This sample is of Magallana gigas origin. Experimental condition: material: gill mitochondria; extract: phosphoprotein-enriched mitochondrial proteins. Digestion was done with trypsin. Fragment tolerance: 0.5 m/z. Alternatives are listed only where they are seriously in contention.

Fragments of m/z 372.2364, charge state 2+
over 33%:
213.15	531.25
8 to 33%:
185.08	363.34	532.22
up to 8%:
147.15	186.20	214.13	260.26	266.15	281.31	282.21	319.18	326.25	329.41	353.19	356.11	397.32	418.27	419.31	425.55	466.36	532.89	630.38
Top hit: LVLVGDK (confidence 0.99)
Molecular formula: C34H62N8O10; Calculated mass: 742.4589 Da; Precursor mass error: -0.9 ppm; Intensity explained: 88%; Bond coverage: 5 of 6; Precursor neutral mass: 742.458 Da; Order not shown by the fragments: G5-D6
Labelled peaks: y5 (531.25), b2 (213.15), a2 (185.08), y5 iso1 (532.22), precursor-H2O(2+) (363.34), y4 (418.27), y3 (319.18), b3 (326.25), y6 (630.38), y1 (147.15), y4 iso1 (419.31)